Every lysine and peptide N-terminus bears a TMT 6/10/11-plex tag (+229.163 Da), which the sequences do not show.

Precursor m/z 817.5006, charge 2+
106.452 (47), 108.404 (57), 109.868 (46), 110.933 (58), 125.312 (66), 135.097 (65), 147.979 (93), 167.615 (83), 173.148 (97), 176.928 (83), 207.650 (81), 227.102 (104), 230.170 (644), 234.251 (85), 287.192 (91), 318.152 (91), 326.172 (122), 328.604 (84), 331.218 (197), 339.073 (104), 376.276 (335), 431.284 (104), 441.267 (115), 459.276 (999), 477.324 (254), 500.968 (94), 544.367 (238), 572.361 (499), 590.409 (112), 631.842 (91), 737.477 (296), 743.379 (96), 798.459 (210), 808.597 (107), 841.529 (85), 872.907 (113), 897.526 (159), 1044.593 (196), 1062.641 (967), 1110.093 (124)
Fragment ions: 376.276 = y1 +K, 477.324 = y2 +T, 590.409 = y3 +L, 737.477 = y4 +F, 1062.641 = y7 +PEV, 331.218 = b1 +T, 459.276 = b2 +Q, 572.361 = b3 +I, 798.459 = b5 +PE, 897.526 = b6 +V, 1044.593 = b7 +F, 441.267 = b2-H2O, 431.284 = a2, 544.367 = a3, 227.102 = int. PE, 326.172 = int. PEV, 230.170 = tag ion
Peptide: TQIPEVFLTK [very high, 99%]
PTMs: only the fixed ones
Precursor mass error: +0.6 ppm
Explained intensity: 74%
Bond coverage: 8 of 9
Source protein: Vitamin D-binding protein (GC, Q3MHN5)
Position in protein: 353-362
Species: Bos taurus
Neutral mass: 1632.987 Da

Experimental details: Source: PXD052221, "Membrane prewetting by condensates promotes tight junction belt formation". Origin (species): Canis lupus familiaris. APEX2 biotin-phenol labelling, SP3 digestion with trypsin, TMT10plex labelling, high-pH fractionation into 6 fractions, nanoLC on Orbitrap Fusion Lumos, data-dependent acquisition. Conditions of this sample: strain: MDCK-II. Digestion of the proteins employed trypsin. Instrument: Orbitrap Fusion Lumos.